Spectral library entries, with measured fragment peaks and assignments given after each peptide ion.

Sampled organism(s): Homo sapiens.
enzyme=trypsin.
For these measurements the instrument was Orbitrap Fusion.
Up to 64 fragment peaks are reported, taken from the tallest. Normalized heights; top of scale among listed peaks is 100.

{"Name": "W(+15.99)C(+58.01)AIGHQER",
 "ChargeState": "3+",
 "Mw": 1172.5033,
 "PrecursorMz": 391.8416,
 "mz": [110.071, 112.086, 130.065, 132.044, 134.027, 146.060, 149.023, 156.076, 157.076, 157.133, 158.060, 158.092, 159.091, 167.033, 167.092, 175.086, 175.118, 183.055, 185.070, 185.127, 195.087, 201.065, 205.063, 233.058, 251.608, 266.124, 267.624, 273.069, 285.143, 291.079, 296.134, 304.161, 305.140, 313.653, 318.090, 323.146, 336.100, 346.085, 346.138, 348.649, 364.096, 365.823, 370.195, 380.162, 385.837, 388.193, 397.186, 405.713, 414.208, 415.193, 417.122, 432.219, 435.133, 474.140, 477.212, 486.221, 502.212, 530.204, 569.277, 587.225, 609.272, 626.297, 739.380, 810.416],
 "abundance": [20.7, 1.3, 5.5, 1.2, 2.6, 6.2, 100.0, 1.4, 6.5, 9.4, 8.7, 1.9, 2.1, 12.3, 3.2, 26.0, 10.7, 3.8, 3.2, 1.3, 4.5, 1.6, 9.0, 9.6, 1.3, 1.1, 3.9, 3.5, 16.6, 9.3, 3.5, 6.7, 1.9, 17.6, 5.2, 1.9, 6.3, 5.9, 1.1, 2.9, 2.8, 1.2, 7.8, 6.3, 14.7, 1.9, 2.2, 6.0, 3.2, 5.2, 8.0, 28.8, 1.7, 1.8, 1.4, 3.9, 2.6, 2.4, 9.8, 4.9, 2.5, 41.5, 8.1, 1.1],
 "label": ["immonium H", "immonium R-17", "", "", "", "", "", "", "", "int. AI-28", "", "y1-17", "immonium W", "", "int. GH-28", "a1", "y1", "", "", "int. AI", "int. GH", "", "int. C(+58.01)A-28", "int. C(+58.01)A", "", "int. HQ", "", "", "y4^2", "", "", "y2", "y5-17^2", "y5^2", "", "int. GHQ", "a2", "b2-18", "", "", "b2", "", "y6^2", "", "parent-18^3", "", "", "y7^2", "y3-18", "y3-17", "b3-18", "y3", "b3", "", "y8-18^2", "y8^2", "", "b4-18", "y4", "b5-18", "y5-17", "y5", "y6", "y7"]}
How sure: fairly confident

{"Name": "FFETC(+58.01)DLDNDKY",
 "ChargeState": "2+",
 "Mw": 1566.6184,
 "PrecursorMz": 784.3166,
 "mz": [136.075, 169.183, 173.441, 185.164, 187.173, 205.067, 213.159, 244.129, 244.165, 246.182, 267.148, 277.117, 295.143, 299.137, 310.177, 353.170, 424.186, 465.711, 486.202, 489.130, 490.248, 539.247, 569.265, 586.779, 599.786, 603.330, 608.792, 654.271, 750.393, 767.354, 851.439, 882.385, 923.951, 949.454, 966.476, 1043.398, 1044.383, 1065.535, 1144.442, 1145.431, 1178.624, 1255.476, 1273.487, 1274.474, 1420.541],
 "abundance": [17.2, 4.0, 65.3, 34.6, 4.1, 4.3, 17.0, 4.8, 5.1, 6.4, 100.0, 10.5, 35.3, 7.0, 9.7, 5.1, 10.4, 7.4, 4.7, 7.9, 4.9, 7.7, 5.3, 8.3, 9.5, 5.7, 45.9, 16.2, 6.0, 13.1, 10.4, 16.5, 6.2, 5.7, 62.4, 20.3, 8.2, 8.2, 41.3, 11.2, 16.0, 17.9, 42.8, 14.1, 11.0],
 "label": ["immonium Y", "", "", "", "", "", "", "int. DK", "", "", "a2", "int. FE", "b2", "", "y2", "", "b3", "", "", "", "", "y4", "", "", "", "", "", "y5", "", "y6", "", "y7", "", "", "", "y8", "", "", "y9", "", "", "y10-18", "y10", "", "y11"]}
How sure: confident